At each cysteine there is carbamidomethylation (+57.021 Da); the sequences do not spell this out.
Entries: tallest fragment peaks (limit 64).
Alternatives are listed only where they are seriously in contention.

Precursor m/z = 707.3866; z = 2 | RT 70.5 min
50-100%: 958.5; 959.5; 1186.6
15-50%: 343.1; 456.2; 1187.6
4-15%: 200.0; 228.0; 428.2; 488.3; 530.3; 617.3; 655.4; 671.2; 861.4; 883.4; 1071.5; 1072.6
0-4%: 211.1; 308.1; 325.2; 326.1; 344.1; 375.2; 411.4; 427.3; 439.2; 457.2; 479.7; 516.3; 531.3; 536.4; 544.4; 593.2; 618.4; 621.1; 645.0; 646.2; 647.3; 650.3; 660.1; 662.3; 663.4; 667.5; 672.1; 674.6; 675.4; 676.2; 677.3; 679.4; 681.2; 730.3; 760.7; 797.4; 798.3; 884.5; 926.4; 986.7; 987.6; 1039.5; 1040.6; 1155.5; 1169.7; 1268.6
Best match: NIDLPMLEIDLK (confidence 99%)
Monoisotopic mass: 1412.7585 Da | Intensity explained: 80% | Bond coverage: 8 of 11 | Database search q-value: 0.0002 | Protein match: Thiol-dependent reductase 1 (TCDM_06784, V5DBY4) | Protein positions: 250-261 | Taxon: Trypanosoma cruzi | Observed mass: 1412.759 Da | Order not shown by the fragments: N1-I2, D10-K12
Ion assignments:
200.0  a2
211.1  b2-NH3
228.0  b2
325.2  b3-H2O
326.1  b3-NH3
343.1  b3
375.2  y3
428.2  a4
439.2  b4-NH3
456.2  b4
457.2  b4 13C
479.7  y8(2+)
488.3  y4
617.3  y5
618.4  y5 13C
730.3  y6
797.4  b7
798.3  b7 13C
861.4  y7
926.4  b8
958.5  y8
959.5  y8 13C
1039.5  b9
1071.5  y9
1072.6  y9 13C
1186.6  y10
1187.6  y10 13C

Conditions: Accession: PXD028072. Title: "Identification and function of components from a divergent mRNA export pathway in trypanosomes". Organism(s): Trypanosoma cruzi Dm28c. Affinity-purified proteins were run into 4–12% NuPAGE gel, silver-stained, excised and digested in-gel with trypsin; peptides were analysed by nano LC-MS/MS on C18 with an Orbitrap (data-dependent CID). Recorded for this sample: strain: Dm28c; genotype: wild type. Digestion protease: trypsin. Source instrument: LTQ Orbitrap XL ETD. Fragments were measured at unit resolution, so match them within 0.5 m/z.